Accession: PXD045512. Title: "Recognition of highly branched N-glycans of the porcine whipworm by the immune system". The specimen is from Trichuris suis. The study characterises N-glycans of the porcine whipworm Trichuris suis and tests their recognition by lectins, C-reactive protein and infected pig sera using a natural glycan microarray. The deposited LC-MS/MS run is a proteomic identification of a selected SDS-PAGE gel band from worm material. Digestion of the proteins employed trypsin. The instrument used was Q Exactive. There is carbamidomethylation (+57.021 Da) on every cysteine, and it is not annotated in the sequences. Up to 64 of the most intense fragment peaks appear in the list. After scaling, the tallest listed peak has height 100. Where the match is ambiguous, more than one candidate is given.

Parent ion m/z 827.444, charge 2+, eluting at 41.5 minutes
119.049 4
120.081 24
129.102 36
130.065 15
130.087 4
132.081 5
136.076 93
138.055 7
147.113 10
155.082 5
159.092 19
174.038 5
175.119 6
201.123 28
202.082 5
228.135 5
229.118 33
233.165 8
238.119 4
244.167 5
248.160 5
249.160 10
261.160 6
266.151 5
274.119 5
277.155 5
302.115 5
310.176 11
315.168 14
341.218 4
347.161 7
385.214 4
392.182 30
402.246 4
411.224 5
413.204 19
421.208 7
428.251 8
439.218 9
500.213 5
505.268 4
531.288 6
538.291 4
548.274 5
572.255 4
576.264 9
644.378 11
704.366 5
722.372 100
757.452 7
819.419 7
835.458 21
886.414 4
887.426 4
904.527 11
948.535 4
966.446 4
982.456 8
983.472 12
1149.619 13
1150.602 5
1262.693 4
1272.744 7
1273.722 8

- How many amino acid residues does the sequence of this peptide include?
  Length: 14 residues.

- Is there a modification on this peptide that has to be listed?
  No, nothing to report.

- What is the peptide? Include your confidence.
  1) DLYLSNLIPSVEYK (99%)

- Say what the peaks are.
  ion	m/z
y1-H2O	129.102
y1-NH3	130.087
Imm-Y	136.076
y1	147.113
a2	201.123
internal SN	202.082
internal NL	228.135
b2	229.118
internal LY-CO	249.160
internal LY	277.155
y2	310.176
internal LSN	315.168
internal NLI	341.218
b3	392.182
internal PSVE	413.204
y3-H2O	421.208
internal LSNL	428.251
y3	439.218
b4	505.268
y4	538.291
internal PSVEY	576.264
y6-H2O	704.366
y6	722.372
b7	819.419
y7	835.458
y8	948.535
y10	1149.619
y11	1262.693

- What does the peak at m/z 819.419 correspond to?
  The peak at m/z 819.419 is the ion b7, which here means the first 7 residues (DLYLSNL), charge 1+.

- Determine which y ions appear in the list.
  y1, y2, y3, y4, y6, y7, y8, y10 and y11.

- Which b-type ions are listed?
  b2, b3, b4 and b7.